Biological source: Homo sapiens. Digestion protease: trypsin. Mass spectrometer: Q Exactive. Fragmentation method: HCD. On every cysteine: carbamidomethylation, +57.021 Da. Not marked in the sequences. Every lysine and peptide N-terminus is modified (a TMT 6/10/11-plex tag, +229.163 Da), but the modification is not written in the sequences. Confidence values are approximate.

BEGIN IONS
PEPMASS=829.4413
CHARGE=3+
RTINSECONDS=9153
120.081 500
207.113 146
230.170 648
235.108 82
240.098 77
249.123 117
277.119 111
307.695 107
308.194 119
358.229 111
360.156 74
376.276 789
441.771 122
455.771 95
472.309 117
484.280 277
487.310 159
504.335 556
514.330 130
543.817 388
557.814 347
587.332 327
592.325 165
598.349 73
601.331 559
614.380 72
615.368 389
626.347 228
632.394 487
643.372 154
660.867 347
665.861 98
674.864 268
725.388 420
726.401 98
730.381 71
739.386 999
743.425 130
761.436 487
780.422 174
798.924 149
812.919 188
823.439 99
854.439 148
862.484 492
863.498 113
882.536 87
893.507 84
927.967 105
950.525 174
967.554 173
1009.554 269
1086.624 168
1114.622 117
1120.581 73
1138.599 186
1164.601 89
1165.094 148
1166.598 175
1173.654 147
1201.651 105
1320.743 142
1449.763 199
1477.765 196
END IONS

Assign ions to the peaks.
mz,ion
120.081,imm. F
207.113,int(FS-CO)
230.170,whole tag
235.108,int(FS)
249.123,int(FT)
277.119,int(FE)
358.229,b1
376.276,y1
455.771,b6²⁺
484.280,b7²⁺
487.310,y2-NH3
504.335,y2
514.330,b2
557.814,b8²⁺
592.325,b9-H2O²⁺
601.331,b9²⁺
614.380,y3-H2O
626.347,b3-NH3
632.394,y3
643.372,b3
665.861,b10-H2O²⁺
674.864,b10²⁺
730.381,b11-H2O²⁺
739.386,b11²⁺
743.425,y4-H2O
761.436,y4
780.422,b5-NH3
812.919,b12²⁺
823.439,p-H2O³⁺
854.439,b13-H2O²⁺
862.484,y5
893.507,b6-NH3
927.967,b14²⁺
950.525,b7-NH3
967.554,b7
1009.554,y6
1086.624,a8
1114.622,b8
1120.581,y7-H2O
1138.599,y7
1173.654,a9
1201.651,b9
1449.763,a11
1477.765,b11

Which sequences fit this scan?
QREPGLGFSFEFTEQQK
Estimated confidence: secure

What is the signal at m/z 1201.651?
You are looking at b9 at m/z 1201.651, which corresponds to the first 9 residues (QREPGLGFS), charge 1+.

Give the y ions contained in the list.
y1, y2, y3, y4, y5, y6 and y7.

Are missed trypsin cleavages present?
1 skipped, after R2.